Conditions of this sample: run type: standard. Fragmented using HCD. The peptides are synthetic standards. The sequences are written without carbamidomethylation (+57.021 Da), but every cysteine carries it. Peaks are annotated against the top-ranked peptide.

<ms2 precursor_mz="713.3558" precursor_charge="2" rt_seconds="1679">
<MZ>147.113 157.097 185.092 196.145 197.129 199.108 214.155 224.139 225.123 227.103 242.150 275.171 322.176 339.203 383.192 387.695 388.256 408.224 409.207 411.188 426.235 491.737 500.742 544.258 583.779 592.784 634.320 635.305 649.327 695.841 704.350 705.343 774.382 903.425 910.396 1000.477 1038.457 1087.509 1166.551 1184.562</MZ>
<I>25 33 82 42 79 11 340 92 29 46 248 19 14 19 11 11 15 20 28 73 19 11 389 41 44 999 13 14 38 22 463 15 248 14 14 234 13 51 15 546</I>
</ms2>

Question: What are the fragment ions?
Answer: 592.784 -> y10^2 | 1184.562 -> y10 | 704.350 -> precursor-H2O^2 | 500.742 -> y8^2 | 214.155 -> a2 | 774.382 -> y6 | 242.150 -> b2 | 1000.477 -> y8 | 224.139 -> b2-H2O | 185.092 -> internal-PS | 411.188 -> internal-PSPE | 1087.509 -> y9 | 227.103 -> internal-PE | 583.779 -> y10-H2O^2 | 544.258 -> y9^2 | 649.327 -> y11^2 | 157.097 -> internal-PS-CO | 225.123 -> b2-NH3 | 409.207 -> b4-NH3 | 147.113 -> y1 | 408.224 -> b4-H2O | 339.203 -> b3 | 426.235 -> b4 | 275.171 -> y2 | 388.256 -> y3 | 1166.551 -> y10-H2O | 635.305 -> b6-NH3 | 322.176 -> b3-NH3 | 903.425 -> y7 | 1038.457 -> b9 | 634.320 -> b6-H2O | 387.695 -> y6^2 | 199.108 -> internal-PE-CO | 491.737 -> y8-H2O^2

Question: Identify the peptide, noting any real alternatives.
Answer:
* QLPSPEPCEIQK | 99%

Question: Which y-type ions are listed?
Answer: y1, y2, y3, y6, y7, y8, y9, y10 and y11.

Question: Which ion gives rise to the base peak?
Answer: That peak, m/z 592.784, is y10^2: the last 10 residues (PSPEPCEIQK), charge 2+.